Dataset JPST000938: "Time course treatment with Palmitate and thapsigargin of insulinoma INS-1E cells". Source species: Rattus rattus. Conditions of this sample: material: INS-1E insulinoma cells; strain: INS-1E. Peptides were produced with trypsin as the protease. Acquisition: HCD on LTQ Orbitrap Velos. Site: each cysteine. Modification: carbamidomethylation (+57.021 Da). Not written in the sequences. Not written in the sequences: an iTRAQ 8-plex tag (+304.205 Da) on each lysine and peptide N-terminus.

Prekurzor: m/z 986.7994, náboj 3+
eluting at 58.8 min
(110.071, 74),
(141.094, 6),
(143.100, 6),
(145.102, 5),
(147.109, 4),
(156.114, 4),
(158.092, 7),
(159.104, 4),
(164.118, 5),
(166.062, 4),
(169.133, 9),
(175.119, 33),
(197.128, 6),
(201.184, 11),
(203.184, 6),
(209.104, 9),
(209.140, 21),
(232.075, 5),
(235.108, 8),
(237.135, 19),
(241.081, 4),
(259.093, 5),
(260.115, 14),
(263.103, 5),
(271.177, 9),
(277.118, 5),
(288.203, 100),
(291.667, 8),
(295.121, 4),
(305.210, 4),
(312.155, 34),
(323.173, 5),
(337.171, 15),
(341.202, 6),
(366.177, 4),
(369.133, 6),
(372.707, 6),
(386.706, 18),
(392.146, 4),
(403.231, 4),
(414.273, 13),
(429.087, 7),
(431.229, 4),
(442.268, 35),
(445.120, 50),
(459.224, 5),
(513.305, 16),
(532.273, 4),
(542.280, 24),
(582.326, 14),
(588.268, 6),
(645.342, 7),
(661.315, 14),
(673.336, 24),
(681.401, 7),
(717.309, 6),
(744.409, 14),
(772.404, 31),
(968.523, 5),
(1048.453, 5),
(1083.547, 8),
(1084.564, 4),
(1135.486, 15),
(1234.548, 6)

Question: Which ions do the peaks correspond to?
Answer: 175.119 y1+ +R | 288.203 y2+ +I | 403.231 y3+ +D | 532.273 y4+ +E | 661.315 y5+ +E | 1048.453 y9+ | 1135.486 y10+ +S | 1234.548 y11+ +V | 442.268 b1+ +H | 513.305 b2+ +A | 673.336 b3+ +C | 337.171 b3++ | 772.404 b4+ +V | 386.706 b4++ | 968.523 b6+ +PV | 1083.547 b7+ +D | 542.280 b7++ | 158.092 y1-NH3+ | 271.177 y2-NH3+ | 414.273 a1+ | 645.342 a3+ | 744.409 a4+ | 169.133 internal VP-CO | 197.128 internal VP | 209.140 internal VH-CO | 232.075 internal AC | 235.108 internal DF-CO | 237.135 internal VH | 241.081 internal EE-H2O | 259.093 internal EE | 263.103 internal DF | 277.118 internal FE | 312.155 internal PVD | 366.177 internal EVH | 392.146 internal DFE | 459.224 internal PVDF | 588.268 internal PVDFE | 717.309 internal PVDFEE | 110.071 immonium H | 305.210 cleaved tag | 1084.564 b7+ M+1

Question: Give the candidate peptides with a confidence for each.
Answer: HACVPVDFEEVHVSSNADEEDIR
Estimated confidence: firm, 99%

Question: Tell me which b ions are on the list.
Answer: b1, b2, b3, b4, b6 and b7.